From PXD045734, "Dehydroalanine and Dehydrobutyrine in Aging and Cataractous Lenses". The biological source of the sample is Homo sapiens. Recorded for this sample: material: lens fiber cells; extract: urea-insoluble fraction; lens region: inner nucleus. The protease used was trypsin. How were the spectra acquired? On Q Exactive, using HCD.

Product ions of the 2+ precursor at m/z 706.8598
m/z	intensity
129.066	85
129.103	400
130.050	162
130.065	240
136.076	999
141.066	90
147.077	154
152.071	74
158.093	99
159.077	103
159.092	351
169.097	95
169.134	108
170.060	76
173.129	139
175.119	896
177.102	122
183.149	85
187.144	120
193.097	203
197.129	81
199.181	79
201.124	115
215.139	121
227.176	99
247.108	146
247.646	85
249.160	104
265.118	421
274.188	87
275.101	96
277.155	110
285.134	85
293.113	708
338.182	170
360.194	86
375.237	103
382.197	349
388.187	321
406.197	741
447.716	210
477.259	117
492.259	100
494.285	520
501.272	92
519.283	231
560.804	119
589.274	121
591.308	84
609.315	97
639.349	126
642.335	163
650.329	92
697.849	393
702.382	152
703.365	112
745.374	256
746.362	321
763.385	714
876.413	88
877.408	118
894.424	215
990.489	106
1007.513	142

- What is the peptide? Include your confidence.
  1. Q[+0.9840]YLLMPGDYRR - almost certain, 98%

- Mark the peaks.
    136.076 immonium Y
  158.093 y1-17
  175.119 y1
  199.181 internal LL-28
  227.176 internal LL
  249.160 internal YL-28
  265.118 a2
  275.101 b2-18
  277.155 internal YL
  293.113 b2
  382.197 y6(2+)
  388.187 b3-18
  406.197 b3
  447.716 y7(2+)
  477.259 y3-17
  494.285 y3
  501.272 b4-18
  519.283 b4
  560.804 y9(2+)
  589.274 internal PGDYR
  591.308 y4-18
  609.315 y4
  642.335 y10(2+)
  650.329 b5
  697.849 parent-18(2+)
  745.374 y6-18
  746.362 y6-17
  763.385 y6
  876.413 y7-18
  877.408 y7-17
  894.424 y7
  990.489 y8-17
  1007.513 y8

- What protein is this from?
  Gamma-crystallin D (CRYGD, P07320), residues 143 to 153.